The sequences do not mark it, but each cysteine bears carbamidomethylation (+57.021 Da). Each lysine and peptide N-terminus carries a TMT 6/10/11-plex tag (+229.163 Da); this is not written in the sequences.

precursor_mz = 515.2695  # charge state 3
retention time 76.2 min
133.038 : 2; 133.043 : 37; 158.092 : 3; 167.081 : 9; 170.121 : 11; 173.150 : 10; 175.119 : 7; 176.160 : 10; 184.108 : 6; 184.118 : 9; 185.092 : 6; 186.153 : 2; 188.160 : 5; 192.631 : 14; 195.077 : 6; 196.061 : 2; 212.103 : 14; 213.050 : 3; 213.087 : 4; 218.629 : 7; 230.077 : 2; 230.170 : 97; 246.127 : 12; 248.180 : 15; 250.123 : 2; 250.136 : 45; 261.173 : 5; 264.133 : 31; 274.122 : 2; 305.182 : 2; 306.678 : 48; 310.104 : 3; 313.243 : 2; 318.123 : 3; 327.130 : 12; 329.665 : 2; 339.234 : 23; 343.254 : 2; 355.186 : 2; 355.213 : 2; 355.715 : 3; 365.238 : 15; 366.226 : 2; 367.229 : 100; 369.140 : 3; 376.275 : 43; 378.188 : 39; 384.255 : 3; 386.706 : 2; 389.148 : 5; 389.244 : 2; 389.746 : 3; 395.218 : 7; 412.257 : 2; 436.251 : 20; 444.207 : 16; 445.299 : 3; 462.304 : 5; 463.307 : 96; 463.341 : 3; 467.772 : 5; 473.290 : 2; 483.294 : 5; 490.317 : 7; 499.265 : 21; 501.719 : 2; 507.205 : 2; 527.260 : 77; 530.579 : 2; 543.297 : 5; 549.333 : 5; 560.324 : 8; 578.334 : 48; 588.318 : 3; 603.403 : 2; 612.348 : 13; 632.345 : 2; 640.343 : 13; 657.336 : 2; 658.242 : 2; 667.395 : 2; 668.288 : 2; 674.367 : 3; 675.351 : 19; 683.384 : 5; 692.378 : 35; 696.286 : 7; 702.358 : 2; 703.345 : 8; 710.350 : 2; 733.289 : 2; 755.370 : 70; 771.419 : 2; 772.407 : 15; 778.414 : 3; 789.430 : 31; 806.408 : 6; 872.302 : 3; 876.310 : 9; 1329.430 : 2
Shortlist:
1. HCIDPNDSK (99%)
Calculated monoisotopic mass: 1542.7866 Da; Backbone bonds with an ion: 8 of 8; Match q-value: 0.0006; Species: Homo sapiens; Measured neutral mass: 1542.787 Da; Specificity: one end was not made by the enzyme
Peaks accounted for:
367.229 → b1
230.170 → intact tag
463.307 → y2
527.260 → b2
755.370 → b4
578.334 → y3
376.275 → y1
378.188 → b4++
133.043 → imm(C(cam))
692.378 → y4
264.133 → b2++
789.430 → y5
339.234 → a1
499.265 → a2
675.351 → y4-NH3
772.407 → y5-NH3
212.103 → internal PN
612.348 → a3
640.343 → b3
327.130 → internal DPN
246.127 → internal CI-CO
184.118 → b1++
560.324 → y3-H2O
395.218 → y5++
184.108 → internal PN-CO
185.092 → internal DP-CO
389.148 → internal CID
213.087 → internal DP
674.367 → y4-H2O
445.299 → y2-H2O
771.419 → y5-H2O
386.706 → y5-NH3++
274.122 → internal CI
230.077 → internal ND

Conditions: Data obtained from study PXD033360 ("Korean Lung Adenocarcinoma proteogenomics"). Biological source: Homo sapiens. Experimental condition: material: lung tissue; clinical group: never-smoker lung adenocarcinoma without EGFR or ALK alteration; extract: tryptic peptides, high-pH reversed-phase fraction, global proteome; fraction: 3. The proteins had been digested by trypsin. Mass spectrometer Q Exactive, fragmentation HCD.